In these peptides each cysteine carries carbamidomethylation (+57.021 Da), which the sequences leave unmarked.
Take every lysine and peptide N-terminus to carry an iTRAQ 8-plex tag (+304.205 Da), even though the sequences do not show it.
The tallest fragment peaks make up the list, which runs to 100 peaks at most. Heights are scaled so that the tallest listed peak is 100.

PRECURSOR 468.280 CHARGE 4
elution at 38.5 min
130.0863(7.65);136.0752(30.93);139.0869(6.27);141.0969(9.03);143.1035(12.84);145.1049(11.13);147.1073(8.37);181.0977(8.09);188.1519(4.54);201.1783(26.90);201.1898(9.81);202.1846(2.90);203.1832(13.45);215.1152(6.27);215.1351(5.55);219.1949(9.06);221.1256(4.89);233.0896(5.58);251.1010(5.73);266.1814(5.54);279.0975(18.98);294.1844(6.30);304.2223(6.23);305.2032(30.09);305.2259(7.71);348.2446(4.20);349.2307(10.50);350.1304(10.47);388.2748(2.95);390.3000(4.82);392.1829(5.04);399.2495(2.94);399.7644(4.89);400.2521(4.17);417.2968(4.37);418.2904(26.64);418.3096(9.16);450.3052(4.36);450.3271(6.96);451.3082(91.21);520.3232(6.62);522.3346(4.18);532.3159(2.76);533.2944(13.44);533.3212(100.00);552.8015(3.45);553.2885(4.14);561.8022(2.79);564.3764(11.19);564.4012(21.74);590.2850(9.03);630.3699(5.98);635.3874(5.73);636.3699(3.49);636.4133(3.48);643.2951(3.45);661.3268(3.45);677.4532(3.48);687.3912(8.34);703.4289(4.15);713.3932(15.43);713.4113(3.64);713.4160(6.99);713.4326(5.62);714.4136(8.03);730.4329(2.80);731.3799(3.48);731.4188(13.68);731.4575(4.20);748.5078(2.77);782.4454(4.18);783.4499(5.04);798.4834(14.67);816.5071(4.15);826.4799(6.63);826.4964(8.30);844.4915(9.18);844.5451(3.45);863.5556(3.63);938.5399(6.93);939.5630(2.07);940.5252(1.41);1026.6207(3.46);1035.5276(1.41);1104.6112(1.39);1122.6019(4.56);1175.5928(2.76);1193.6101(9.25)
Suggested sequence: LDPTIYDALIK (firm, 99%)
Molecular formula: C73[13C]14H144N18[15N]2O24
Share of listed intensity explained: 31%
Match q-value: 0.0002
Neutral mass: 1869.091 Da
Stretches of unproven order: A8-L9, I10-K11
Fragment ions: b2 at 533.3212; immonium Y at 136.0752; b1 at 418.2904; y2 at 564.4012; b4 at 731.4188; int(YDA) at 350.1304; b5 at 844.4915; b5-H2O at 826.4964; b3 at 630.3699; int(IYD) at 392.1829; a1 at 390.3000; b7 at 1122.6019; a4 at 703.4289; a5 at 816.5071; b4-H2O at 713.4113; y5 at 863.5556; y6 at 1026.6207

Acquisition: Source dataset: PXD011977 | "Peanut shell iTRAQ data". Species sampled: Arachis hypogaea. Sample details: run type: fraction series; material: shell; extract: high-pH reversed-phase peptide fraction; itraq channels: mixed treatment conditions. The proteins underwent trypsin digestion. MS instrument: TripleTOF 5600.